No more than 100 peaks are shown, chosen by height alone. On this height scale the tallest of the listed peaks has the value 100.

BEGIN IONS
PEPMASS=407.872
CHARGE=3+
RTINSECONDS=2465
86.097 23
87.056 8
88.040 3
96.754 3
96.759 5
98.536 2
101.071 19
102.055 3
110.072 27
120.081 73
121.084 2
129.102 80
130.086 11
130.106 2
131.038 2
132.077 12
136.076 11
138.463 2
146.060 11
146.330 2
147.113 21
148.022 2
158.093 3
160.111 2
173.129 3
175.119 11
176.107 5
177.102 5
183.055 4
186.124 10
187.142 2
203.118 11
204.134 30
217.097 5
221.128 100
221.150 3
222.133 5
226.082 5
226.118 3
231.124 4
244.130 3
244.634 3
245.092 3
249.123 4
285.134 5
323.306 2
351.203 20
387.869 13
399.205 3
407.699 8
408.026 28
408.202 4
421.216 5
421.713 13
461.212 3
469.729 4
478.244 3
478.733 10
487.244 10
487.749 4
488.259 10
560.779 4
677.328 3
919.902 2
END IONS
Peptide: TFNQDKHFGK
Posterior probability: 99%
Mods: none
Elemental formula: C55H80N16O16
Calculated monoisotopic mass: 1220.5938 Da
Explained intensity: 70%
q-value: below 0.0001
From protein: Peptidase C1A papain C-terminal domain-containing protein (TRIADDRAFT_63119, B3S1Y3)
Order taken from the database: N3-K6
What each peak is:
87.06 immonium N
88.04 immonium D
101.07 immonium Q
110.07 immonium H
120.08 immonium F
121.08 immonium F isotope
129.10 y1-H2O
130.09 y1-NH3
130.11 y1-H2O isotope
147.11 y1
176.11 y3++
186.12 y2-H2O
204.13 y2
221.13 a2
222.13 a2 isotope
244.13 int DK
244.63 y4++
249.12 b2
285.13 int HF
351.20 y3
421.22 y7-H2O++
421.71 y7-NH3++
478.24 y8-H2O++
478.73 y8-NH3++
487.24 y8++
487.75 y8++ isotope
488.26 y4
560.78 y9++

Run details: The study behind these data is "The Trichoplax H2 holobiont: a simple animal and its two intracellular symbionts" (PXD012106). Species: Trichoplax sp. H2. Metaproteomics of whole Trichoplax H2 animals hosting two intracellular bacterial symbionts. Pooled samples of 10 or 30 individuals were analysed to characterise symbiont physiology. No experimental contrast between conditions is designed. Experimental condition: material: whole animals. Protein cleavage by trypsin. Instrument used: Q Exactive. Fragmentation used: HCD.